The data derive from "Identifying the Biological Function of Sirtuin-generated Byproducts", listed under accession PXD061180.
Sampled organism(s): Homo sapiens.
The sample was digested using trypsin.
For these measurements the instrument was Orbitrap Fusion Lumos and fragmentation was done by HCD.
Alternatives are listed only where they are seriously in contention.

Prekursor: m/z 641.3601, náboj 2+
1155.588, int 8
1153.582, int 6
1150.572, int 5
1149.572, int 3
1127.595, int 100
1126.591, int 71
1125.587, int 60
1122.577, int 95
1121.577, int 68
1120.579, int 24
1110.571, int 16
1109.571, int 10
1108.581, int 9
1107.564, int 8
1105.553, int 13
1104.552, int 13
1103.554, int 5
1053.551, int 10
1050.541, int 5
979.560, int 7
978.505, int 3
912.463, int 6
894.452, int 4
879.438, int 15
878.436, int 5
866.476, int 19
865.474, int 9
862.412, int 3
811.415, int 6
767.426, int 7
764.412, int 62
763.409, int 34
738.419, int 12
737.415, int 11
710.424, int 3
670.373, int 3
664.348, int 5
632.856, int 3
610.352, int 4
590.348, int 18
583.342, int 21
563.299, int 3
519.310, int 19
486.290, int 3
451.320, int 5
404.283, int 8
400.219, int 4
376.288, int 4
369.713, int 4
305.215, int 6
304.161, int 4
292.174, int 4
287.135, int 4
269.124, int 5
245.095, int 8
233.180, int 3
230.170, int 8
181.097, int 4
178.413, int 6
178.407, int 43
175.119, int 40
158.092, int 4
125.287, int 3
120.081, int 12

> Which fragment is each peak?
Imm-F (120.081), y1-NH3 (158.092), y1 (175.119), y2-NH3 (287.135), y2 (304.161), whole tag (305.215), a1 (376.288), y3-NH3 (400.219), b1 (404.283), b2 (519.310), b3 (590.348), b4 (737.415), y6 (763.409), b5 (865.474), y7 (878.436)

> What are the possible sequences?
{"(+304.21)-VDAFQLER": 0.99}

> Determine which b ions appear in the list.
b1, b2, b3, b4 and b5.

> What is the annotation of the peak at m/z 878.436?
The peak at m/z 878.436 is the ion y7, which here means the last 7 residues (DAFQLER), charge 1+.

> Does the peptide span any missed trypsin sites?
None.

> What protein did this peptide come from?
Eukaryotic translation initiation factor 3 subunit A (EIF3A, Q14152), residues 462 to 469.